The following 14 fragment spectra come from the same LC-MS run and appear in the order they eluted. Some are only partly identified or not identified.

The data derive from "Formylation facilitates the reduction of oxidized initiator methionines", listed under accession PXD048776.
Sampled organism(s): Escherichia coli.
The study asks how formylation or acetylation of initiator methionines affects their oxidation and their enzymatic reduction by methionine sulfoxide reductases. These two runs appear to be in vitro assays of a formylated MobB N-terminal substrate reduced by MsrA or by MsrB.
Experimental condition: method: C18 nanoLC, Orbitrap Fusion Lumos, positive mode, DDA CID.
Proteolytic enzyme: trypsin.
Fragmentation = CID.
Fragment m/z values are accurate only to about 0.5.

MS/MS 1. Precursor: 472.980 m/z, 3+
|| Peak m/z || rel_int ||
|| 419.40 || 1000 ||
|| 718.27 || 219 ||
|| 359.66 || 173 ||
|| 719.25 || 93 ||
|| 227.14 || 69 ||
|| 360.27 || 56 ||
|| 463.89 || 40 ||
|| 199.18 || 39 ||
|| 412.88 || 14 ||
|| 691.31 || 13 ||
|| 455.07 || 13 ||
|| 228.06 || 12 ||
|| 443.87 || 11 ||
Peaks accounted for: none
Rank 1: no peptide assigned

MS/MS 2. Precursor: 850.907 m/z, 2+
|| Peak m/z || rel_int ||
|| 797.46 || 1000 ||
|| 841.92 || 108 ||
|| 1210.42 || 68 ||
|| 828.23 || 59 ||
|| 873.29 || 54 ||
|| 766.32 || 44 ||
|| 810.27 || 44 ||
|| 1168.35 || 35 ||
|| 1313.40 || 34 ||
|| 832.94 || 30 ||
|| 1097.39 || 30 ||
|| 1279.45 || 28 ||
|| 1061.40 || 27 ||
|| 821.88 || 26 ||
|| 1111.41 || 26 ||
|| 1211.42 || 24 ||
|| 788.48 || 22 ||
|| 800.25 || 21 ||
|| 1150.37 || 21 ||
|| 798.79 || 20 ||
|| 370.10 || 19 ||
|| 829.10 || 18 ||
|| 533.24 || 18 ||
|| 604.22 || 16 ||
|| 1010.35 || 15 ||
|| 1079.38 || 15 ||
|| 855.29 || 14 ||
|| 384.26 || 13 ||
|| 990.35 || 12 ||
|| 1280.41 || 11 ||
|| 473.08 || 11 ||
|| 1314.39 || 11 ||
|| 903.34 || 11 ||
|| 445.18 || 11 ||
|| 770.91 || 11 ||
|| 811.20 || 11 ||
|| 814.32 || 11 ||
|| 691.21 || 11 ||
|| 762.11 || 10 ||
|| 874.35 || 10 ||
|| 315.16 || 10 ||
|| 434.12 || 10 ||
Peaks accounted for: none
Rank 1: unassigned

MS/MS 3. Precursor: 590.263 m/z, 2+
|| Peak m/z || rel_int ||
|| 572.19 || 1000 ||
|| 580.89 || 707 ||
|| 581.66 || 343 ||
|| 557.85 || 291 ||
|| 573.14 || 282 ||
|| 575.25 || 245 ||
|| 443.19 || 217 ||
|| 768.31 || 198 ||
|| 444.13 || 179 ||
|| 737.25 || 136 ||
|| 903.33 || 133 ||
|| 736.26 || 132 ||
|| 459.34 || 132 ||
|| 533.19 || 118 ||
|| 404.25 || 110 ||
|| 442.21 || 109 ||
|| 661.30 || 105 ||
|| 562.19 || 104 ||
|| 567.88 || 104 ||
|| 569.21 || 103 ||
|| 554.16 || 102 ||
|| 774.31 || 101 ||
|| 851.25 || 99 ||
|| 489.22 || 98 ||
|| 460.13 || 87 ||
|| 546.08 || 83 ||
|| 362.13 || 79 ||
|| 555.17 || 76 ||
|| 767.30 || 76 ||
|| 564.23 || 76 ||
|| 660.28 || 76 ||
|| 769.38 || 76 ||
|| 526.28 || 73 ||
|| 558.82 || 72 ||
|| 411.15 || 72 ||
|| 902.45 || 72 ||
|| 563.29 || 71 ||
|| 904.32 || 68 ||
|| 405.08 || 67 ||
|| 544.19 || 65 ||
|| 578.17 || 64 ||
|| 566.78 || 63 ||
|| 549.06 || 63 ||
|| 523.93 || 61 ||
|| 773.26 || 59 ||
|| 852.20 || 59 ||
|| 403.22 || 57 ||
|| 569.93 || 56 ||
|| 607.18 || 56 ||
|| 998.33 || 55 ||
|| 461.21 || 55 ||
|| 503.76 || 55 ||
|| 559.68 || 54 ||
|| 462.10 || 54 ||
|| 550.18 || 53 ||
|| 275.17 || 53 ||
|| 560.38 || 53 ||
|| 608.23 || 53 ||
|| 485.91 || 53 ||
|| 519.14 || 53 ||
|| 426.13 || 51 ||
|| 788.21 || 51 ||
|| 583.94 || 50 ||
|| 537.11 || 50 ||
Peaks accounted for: none
Rank 1: no reliable match

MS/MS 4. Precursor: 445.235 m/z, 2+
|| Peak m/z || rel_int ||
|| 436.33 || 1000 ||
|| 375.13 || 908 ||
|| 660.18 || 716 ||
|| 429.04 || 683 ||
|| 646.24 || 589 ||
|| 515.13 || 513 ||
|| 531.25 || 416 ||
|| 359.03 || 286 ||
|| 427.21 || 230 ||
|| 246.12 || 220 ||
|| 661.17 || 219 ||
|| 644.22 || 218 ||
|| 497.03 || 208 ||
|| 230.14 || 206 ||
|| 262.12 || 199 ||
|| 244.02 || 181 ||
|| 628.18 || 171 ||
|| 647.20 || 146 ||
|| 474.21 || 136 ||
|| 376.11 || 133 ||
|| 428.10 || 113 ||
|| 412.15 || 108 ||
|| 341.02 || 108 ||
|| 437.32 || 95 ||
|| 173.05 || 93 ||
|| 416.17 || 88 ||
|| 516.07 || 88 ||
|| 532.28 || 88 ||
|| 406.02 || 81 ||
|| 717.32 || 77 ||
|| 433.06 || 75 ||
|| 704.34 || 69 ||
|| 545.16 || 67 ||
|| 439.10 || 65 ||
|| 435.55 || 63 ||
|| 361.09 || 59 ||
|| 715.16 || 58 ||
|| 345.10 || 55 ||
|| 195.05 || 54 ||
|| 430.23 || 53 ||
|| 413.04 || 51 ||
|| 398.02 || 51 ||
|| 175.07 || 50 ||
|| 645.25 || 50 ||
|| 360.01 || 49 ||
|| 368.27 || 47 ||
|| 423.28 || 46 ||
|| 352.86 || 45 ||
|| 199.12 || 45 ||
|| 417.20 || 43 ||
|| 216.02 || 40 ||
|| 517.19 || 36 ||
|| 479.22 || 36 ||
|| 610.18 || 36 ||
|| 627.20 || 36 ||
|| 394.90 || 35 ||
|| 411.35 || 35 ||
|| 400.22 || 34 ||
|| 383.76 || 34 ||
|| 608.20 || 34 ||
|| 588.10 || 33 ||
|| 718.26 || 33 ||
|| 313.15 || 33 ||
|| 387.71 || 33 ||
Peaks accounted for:
* 436.33 = parent-18(2+)
* 660.18 = y6
* 246.12 = y2
* 661.17 = y6 M+1
* 644.22 = b6
* 230.14 = b2
* 474.21 = y4
* 416.17 = b4
* 361.09 = y3
* 345.10 = b3
* 398.02 = b4-18
* 645.25 = b6 M+1
* 627.20 = b6-17
Rank 1: TQDAIDVK [85%]
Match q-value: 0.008

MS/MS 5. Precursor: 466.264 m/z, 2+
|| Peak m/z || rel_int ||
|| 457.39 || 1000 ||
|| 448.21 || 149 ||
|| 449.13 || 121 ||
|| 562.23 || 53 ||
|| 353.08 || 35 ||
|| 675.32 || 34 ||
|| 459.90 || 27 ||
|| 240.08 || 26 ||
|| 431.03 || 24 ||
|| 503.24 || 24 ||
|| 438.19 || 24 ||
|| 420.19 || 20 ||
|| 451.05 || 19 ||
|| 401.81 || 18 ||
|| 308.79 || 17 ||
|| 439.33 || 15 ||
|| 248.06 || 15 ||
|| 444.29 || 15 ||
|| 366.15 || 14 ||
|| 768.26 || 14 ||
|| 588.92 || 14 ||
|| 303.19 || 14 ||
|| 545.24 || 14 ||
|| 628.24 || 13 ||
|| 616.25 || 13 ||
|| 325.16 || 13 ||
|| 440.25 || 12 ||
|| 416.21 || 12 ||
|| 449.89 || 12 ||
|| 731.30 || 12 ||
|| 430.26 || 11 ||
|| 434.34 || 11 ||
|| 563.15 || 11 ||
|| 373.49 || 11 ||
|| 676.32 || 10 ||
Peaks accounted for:
* 457.39 = parent-18(2+)
* 448.21 = y4
* 562.23 = y5
* 353.08 = b3-17
* 675.32 = y6
* 240.08 = b2-17
* 431.03 = y4-17
* 563.15 = y5 M+1
* 676.32 = y6 M+1
Rank 1: QQLNSLTK [90%]
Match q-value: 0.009

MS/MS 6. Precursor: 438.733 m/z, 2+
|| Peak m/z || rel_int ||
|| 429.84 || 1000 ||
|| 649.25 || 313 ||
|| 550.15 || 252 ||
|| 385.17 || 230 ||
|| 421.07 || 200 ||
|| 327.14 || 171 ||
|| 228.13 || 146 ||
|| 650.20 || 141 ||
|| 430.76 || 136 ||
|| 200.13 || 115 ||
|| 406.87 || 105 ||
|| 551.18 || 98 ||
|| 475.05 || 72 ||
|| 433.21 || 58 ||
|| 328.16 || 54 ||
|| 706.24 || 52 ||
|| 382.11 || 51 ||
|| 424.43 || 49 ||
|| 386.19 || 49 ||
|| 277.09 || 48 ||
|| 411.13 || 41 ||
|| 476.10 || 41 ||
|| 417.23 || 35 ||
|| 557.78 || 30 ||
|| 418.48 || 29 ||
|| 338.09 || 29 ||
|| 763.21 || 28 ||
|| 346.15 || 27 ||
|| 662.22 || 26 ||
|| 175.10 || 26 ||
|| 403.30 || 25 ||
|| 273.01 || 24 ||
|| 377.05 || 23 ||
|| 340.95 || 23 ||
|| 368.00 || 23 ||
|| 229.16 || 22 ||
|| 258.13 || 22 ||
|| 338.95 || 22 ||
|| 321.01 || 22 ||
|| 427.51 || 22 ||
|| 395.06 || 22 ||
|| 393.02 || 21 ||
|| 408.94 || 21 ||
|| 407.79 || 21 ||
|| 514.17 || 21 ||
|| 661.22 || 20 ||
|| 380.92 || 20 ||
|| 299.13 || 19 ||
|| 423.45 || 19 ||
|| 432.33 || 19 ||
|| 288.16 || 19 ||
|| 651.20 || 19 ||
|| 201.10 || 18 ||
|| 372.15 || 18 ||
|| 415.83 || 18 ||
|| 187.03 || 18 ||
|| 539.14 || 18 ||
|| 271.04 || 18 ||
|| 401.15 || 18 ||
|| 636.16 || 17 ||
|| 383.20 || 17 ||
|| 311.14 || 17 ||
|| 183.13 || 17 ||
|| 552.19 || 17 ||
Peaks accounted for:
* 429.84 = parent-18(2+)
* 649.25 = y5
* 550.15 = y4
* 327.14 = b3
* 228.13 = b2
* 650.20 = y5 M+1
* 200.13 = a2
* 551.18 = y4 M+1
* 338.09 = y2
* 175.10 = y1
Rank 1: NIVPDYR [75%]

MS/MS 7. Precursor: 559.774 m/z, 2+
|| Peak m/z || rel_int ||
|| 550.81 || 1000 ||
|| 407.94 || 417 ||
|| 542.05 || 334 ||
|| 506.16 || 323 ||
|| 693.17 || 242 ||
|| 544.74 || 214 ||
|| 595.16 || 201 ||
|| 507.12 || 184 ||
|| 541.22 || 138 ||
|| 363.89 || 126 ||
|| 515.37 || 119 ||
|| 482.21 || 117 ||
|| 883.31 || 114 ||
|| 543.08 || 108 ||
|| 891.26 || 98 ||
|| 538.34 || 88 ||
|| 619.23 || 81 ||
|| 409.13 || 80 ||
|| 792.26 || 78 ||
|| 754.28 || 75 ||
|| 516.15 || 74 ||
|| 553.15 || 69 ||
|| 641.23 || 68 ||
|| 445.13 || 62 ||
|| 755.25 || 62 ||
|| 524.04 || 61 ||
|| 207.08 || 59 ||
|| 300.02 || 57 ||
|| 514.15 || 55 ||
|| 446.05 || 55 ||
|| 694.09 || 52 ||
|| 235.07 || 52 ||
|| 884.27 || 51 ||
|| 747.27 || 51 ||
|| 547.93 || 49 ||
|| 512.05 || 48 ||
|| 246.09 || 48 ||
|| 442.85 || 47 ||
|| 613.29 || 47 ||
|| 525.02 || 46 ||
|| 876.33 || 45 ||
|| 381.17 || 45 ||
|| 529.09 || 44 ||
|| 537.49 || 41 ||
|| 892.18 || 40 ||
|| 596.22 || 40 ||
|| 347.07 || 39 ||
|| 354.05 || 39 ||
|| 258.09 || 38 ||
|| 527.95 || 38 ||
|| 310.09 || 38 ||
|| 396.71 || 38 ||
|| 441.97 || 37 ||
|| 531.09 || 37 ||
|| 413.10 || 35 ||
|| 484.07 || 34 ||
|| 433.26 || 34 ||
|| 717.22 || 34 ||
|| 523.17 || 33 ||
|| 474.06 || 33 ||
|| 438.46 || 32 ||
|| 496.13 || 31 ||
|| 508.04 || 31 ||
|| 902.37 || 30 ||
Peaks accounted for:
* 550.81 = parent-18(2+)
* 693.17 = y5
* 595.16 = b5-17
* 891.26 = y7
* 792.26 = y6
* 754.28 = b6-18
* 694.09 = y5 M+1
* 892.18 = y7 M+1
* 596.22 = b5-17 M+1
* 347.07 = y3
* 310.09 = b3-17
Rank 1: QVVVWC[Carbamidomethyl]DGR [85%]
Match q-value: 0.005

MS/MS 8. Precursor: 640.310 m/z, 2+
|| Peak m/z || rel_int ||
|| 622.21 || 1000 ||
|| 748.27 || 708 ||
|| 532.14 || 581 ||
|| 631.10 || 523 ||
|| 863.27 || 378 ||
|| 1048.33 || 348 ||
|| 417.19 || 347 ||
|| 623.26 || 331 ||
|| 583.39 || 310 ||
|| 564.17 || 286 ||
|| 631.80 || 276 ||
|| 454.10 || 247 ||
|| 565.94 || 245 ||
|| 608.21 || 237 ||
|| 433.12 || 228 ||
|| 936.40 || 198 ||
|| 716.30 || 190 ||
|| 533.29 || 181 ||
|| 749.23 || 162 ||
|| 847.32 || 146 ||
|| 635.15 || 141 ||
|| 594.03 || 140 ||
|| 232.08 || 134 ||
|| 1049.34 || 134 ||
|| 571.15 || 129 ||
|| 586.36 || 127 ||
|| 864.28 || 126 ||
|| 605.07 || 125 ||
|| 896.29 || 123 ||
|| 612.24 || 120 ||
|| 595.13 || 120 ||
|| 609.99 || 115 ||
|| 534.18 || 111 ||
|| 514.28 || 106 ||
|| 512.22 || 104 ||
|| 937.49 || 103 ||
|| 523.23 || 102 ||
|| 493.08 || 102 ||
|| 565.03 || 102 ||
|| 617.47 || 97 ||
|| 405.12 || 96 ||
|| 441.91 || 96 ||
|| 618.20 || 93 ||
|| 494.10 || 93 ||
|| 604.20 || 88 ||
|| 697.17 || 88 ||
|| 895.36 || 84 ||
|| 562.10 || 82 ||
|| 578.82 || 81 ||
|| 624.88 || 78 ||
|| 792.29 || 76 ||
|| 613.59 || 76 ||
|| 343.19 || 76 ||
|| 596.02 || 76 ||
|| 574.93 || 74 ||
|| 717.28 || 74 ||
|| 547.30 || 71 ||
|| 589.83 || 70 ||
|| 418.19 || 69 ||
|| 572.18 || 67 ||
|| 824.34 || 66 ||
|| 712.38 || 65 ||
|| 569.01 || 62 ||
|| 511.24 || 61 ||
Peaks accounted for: none
Rank 1: unassigned

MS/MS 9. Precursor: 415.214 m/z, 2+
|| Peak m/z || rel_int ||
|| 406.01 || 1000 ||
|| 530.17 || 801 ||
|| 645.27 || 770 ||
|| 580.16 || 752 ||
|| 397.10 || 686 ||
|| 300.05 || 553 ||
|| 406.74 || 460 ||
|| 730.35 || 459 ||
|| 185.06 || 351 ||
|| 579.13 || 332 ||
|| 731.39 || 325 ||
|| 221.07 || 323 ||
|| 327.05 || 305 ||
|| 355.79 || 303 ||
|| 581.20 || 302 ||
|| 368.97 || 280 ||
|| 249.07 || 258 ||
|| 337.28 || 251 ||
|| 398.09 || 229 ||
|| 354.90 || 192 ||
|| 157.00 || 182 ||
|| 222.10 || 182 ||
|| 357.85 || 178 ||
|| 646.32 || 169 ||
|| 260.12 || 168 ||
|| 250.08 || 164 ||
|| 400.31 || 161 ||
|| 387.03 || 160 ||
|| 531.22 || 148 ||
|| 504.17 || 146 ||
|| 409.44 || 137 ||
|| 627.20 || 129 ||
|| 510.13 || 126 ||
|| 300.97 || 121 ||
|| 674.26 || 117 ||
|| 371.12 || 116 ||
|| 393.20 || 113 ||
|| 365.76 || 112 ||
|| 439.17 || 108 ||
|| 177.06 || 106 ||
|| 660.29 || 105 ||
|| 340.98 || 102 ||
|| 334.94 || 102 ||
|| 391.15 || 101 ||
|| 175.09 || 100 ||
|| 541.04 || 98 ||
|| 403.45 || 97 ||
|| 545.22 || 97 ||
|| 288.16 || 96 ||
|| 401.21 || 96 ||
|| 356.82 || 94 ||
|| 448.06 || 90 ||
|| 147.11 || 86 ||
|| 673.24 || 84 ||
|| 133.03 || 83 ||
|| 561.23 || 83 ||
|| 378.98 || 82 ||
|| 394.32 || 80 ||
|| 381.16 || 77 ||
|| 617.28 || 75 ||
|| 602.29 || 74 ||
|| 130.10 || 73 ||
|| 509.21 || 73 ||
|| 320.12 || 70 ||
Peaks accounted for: none
Rank 1: no confident match

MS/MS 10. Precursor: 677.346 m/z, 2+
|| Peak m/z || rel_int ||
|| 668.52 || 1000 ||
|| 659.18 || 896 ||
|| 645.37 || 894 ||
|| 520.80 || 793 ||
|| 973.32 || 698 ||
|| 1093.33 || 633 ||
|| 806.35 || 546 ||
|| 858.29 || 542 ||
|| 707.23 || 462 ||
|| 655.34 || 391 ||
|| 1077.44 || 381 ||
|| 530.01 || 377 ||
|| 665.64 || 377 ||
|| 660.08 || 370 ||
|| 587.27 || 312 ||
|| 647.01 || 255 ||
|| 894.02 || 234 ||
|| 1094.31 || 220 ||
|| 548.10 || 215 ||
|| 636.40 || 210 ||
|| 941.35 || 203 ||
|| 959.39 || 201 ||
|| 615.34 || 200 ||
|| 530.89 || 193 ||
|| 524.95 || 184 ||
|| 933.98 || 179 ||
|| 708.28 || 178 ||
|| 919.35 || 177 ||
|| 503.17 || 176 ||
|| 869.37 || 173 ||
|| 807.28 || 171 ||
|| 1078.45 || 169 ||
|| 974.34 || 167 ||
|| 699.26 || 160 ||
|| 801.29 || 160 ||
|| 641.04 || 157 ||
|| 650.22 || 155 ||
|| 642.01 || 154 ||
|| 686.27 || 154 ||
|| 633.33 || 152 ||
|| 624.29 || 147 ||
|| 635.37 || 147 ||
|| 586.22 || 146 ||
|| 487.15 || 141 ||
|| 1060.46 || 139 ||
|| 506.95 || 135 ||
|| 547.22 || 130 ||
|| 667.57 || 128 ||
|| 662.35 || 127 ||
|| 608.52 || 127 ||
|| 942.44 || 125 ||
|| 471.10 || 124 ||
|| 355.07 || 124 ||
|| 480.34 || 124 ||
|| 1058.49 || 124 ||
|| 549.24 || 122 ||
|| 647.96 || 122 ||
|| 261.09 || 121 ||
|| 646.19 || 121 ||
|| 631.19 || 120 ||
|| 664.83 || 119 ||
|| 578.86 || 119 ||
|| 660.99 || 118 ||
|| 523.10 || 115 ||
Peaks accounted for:
* 668.52 = parent-18(2+)
* 659.18 = y6
* 806.35 = y7
* 1077.44 = y10
* 660.08 = y6 M+1
* 548.10 = b5
* 919.35 = y8
* 807.28 = y7 M+1
* 1078.45 = y10 M+1
Rank 1: YLGTIM[Oxidation]SPWAAK [35%]

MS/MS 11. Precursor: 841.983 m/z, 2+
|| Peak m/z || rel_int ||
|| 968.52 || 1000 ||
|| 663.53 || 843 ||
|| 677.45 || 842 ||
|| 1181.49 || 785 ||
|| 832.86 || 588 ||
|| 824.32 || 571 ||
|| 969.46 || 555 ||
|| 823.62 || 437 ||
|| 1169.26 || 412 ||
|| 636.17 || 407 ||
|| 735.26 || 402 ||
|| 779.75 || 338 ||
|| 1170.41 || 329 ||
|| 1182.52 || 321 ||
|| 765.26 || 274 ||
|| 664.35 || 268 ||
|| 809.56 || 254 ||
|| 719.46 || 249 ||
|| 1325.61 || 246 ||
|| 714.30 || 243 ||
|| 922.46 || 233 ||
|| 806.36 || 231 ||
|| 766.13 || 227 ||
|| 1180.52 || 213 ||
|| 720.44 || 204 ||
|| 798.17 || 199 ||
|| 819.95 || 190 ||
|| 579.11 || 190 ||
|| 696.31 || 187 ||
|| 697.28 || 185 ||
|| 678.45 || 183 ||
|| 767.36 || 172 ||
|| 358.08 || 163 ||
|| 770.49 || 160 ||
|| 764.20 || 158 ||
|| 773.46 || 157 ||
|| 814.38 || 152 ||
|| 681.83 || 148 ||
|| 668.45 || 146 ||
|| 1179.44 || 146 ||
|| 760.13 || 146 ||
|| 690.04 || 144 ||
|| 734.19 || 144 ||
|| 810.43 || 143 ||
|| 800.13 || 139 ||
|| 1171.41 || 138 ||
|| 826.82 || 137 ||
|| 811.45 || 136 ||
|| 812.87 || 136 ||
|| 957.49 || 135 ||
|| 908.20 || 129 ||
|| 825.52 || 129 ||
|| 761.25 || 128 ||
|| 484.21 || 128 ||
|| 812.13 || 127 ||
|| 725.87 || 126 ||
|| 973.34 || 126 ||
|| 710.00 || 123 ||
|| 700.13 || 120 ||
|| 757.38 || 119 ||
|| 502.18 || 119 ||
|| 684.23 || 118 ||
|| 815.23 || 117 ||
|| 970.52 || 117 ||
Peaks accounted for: none
Rank 1: no peptide assigned

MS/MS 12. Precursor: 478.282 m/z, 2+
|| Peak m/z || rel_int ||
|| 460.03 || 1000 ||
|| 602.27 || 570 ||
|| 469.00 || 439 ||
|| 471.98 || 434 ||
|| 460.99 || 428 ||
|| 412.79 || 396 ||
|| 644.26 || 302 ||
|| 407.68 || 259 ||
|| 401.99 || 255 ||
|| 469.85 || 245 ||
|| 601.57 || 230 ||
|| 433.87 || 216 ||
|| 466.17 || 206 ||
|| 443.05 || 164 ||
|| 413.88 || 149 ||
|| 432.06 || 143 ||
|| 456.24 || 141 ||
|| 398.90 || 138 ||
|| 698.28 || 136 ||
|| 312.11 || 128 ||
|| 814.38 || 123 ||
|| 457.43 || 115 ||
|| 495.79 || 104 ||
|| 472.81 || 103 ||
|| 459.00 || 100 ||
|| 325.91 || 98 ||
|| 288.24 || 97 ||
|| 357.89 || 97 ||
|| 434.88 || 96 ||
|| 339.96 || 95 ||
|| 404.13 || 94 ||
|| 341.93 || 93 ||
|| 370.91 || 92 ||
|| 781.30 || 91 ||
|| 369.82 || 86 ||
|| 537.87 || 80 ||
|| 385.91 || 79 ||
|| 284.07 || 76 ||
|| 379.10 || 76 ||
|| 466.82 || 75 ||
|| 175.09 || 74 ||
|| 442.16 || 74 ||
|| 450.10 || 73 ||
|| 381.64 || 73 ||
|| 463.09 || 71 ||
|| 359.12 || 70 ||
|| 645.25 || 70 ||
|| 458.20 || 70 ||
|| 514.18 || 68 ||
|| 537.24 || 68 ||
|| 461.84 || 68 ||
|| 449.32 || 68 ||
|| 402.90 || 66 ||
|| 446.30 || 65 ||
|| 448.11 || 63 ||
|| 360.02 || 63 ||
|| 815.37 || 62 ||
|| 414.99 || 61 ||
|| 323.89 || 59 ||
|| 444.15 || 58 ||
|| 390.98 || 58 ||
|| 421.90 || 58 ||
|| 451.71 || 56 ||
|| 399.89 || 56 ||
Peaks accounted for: none
Rank 1: unassigned

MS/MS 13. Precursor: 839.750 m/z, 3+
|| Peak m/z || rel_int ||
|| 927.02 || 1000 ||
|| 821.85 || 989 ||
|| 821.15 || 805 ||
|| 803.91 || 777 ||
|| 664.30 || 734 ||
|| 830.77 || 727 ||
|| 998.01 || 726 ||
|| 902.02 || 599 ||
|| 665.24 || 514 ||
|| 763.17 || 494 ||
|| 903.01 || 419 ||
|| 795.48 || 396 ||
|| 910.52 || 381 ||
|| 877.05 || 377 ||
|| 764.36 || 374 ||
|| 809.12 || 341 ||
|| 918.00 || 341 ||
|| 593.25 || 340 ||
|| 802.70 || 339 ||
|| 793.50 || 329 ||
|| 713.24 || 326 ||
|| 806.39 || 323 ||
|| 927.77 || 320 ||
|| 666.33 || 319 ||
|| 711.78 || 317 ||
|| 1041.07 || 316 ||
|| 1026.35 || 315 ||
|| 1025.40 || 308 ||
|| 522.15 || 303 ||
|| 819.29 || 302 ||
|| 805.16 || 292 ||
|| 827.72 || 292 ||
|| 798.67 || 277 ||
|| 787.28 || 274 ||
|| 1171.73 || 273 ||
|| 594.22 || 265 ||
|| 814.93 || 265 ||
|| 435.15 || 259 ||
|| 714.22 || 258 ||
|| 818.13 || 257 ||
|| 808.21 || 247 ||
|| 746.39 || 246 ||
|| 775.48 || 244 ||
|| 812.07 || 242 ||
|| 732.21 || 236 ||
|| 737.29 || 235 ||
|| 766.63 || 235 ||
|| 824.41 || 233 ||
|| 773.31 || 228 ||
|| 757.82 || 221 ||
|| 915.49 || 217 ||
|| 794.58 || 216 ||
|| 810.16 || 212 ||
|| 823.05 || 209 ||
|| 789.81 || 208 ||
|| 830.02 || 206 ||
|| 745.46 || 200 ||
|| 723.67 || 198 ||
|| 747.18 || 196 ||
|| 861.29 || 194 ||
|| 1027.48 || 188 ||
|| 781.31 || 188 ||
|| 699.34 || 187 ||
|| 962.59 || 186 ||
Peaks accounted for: none
Rank 1: no peptide assigned

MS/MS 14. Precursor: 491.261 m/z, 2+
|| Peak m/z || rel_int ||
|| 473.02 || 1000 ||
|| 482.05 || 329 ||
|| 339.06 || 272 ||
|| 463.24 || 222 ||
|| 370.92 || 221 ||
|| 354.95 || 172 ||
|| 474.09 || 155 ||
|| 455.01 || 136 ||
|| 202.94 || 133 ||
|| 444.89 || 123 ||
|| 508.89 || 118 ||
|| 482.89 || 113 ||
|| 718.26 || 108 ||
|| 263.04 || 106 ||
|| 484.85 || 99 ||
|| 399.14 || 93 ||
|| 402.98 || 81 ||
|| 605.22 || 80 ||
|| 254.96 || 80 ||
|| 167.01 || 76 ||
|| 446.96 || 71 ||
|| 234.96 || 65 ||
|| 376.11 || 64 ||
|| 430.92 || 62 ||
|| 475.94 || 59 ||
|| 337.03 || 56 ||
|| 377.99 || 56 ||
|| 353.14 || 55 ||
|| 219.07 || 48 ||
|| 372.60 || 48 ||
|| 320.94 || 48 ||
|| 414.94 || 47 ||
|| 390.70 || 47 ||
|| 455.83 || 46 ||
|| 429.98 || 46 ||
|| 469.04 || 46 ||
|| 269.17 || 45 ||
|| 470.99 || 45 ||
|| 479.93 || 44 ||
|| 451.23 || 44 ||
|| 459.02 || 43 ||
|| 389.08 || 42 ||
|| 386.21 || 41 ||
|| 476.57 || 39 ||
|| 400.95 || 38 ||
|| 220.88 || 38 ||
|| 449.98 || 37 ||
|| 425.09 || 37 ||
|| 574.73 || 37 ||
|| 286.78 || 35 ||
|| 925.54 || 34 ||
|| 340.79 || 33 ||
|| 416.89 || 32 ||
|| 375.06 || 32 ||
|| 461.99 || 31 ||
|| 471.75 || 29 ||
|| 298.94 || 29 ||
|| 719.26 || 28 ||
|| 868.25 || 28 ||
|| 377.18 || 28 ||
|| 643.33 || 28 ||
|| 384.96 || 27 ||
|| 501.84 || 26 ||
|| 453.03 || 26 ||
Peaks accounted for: none
Rank 1: unidentified